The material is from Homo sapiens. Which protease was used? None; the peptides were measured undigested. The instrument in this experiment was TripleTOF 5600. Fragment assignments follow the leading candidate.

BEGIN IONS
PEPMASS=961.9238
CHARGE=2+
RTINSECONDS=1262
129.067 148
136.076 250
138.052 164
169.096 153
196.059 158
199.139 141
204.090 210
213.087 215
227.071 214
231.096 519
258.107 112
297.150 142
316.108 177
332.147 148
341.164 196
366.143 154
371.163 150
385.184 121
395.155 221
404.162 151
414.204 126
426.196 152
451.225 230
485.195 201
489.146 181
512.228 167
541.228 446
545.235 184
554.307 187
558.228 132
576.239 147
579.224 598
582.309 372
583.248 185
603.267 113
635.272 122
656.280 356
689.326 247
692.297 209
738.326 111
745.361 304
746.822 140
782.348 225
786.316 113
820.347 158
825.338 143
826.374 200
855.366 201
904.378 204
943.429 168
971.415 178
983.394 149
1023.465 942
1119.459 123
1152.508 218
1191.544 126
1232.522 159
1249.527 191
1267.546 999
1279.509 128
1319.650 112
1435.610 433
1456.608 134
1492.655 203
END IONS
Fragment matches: 129.067 internal AG | 136.076 immonium Y | 169.096 internal PA | 213.087 y2-18 | 227.071 b2-18 | 231.096 y2 | 258.107 internal GAE | 395.155 b4-18 | 426.196 internal PAGAE | 541.228 y6-18 | 558.228 b5-18 | 576.239 b5 | 579.224 internal HYYD | 582.309 internal PAYLH | 656.280 y7 | 689.326 b6 | 745.361 internal PAYLHY | 746.822 b13^2+ | 782.348 b14^2+ | 826.374 b7 | 904.378 b16^2+ | 971.415 b8-18 | 1152.508 b9 | 1249.527 b10-18 | 1267.546 b10 | 1435.610 b12 | 1492.655 b13
Suggested sequence: EDPAYLHYYDPAGAEDP
Match probability: 99%
PTMs: none
Elemental formula: C87H115N19O31
Calculated monoisotopic mass: 1921.8006 Da
Mass error: +16.8 ppm
Bonds covered: 10 of 16
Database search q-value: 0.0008
Source protein: Pleckstrin (PLEK, P08567)
Organism: Homo sapiens